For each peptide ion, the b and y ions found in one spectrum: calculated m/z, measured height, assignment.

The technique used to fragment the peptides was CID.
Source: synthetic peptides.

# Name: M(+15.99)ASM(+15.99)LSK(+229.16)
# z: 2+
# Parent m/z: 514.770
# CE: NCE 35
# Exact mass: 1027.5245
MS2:
219.080 | 200 "b2"; 306.112 | 80 "b3"; 362.217 | 80 "y4++"; 376.276 | 829 "y1"; 405.733 | 250 "y5++"; 441.252 | 60 "y6++"; 453.147 | 330 "b4"; 463.308 | 999 "y2"; 566.231 | 310 "b5"; 576.392 | 539 "y3"
653.263 | 130 "b6"; 723.427 | 320 "y4"; 810.459 | 330 "y5"; 881.496 | 20 "y6"
//

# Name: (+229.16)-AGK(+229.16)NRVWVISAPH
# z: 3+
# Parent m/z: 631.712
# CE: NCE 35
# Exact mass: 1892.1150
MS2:
253.130 | 90 "y2"; 411.199 | 10 "y4"; 493.319 | 20 "b5++"; 524.283 | 100 "y5"; 532.804 | 20 "y9++"; 542.853 | 20 "b6++"; 635.893 | 20 "b7++"; 685.427 | 70 "b8++"; 741.969 | 180 "b9++"; 768.454 | 20 "y11++"
785.485 | 490 "b10++"; 821.004 | 999 "b11++"; 869.530 | 240 "b12++"
//

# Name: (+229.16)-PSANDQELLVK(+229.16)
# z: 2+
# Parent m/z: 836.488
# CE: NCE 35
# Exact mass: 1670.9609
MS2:
376.276 | 420 "y1"; 414.255 | 80 "b2"; 475.344 | 230 "y2"; 485.292 | 80 "b3"; 588.428 | 190 "y3"; 599.335 | 120 "b4"; 701.512 | 210 "y4"; 714.362 | 999 "b5"; 842.421 | 50 "b6"; 958.613 | 599 "y6"
971.463 | 310 "b7"; 1073.640 | 90 "y7"; 1084.547 | 250 "b8"; 1187.683 | 110 "y8"; 1197.631 | 330 "b9"; 1258.720 | 70 "y9"; 1296.700 | 340 "b10"; 1345.752 | 50 "y10"
//

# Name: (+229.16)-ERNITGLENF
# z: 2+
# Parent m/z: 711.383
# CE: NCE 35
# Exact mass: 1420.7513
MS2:
280.129 | 20 "y2"; 359.213 | 40 "b1"; 422.248 | 20 "b5++"; 450.759 | 40 "b6++"; 507.301 | 70 "b7++"; 515.314 | 20 "b2"; 532.280 | 10 "y9++"; 571.822 | 400 "b8++"; 579.277 | 10 "y5"; 629.357 | 999 "b3"
680.325 | 60 "y6"; 742.441 | 30 "b4"; 843.489 | 40 "b5"; 900.510 | 30 "b6"; 1013.594 | 70 "b7"; 1063.553 | 40 "y9"; 1142.637 | 80 "b8"
//

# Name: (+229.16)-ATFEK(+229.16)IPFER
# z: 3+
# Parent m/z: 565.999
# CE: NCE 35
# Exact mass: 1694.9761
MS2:
175.119 | 90 "y1"; 226.119 | 10 "y3++"; 301.207 | 50 "b1"; 304.162 | 10 "y2"; 402.255 | 30 "b2"; 509.816 | 220 "y6++"; 518.316 | 569 "b5++"; 548.283 | 180 "y4"; 549.323 | 60 "b3"; 574.858 | 470 "b6++"
623.384 | 30 "b7++"; 647.871 | 60 "y8++"; 661.367 | 30 "y5"; 678.366 | 110 "b4"; 696.918 | 250 "b8++"; 698.395 | 130 "y9++"; 761.440 | 999 "b9++"; 1148.708 | 20 "b6"
//

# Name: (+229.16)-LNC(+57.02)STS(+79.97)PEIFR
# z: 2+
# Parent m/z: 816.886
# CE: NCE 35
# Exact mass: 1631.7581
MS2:
322.187 | 70 "y2"; 343.254 | 60 "b1"; 414.686 | 170 "y6++"; 435.271 | 100 "y3"; 457.297 | 70 "b2"; 564.314 | 10 "y4"; 588.741 | 30 "y9++"; 617.328 | 50 "b3"; 645.763 | 30 "y10++"; 661.367 | 999 "y5"
704.360 | 50 "b4"; 805.408 | 40 "b5"; 828.365 | 20 "y6"; 929.413 | 20 "y7"; 972.406 | 20 "b6"; 1016.445 | 20 "y8"; 1176.475 | 20 "y9"; 1198.501 | 60 "b8"; 1290.518 | 30 "y10"; 1311.585 | 60 "b9"
1458.654 | 60 "b10"
//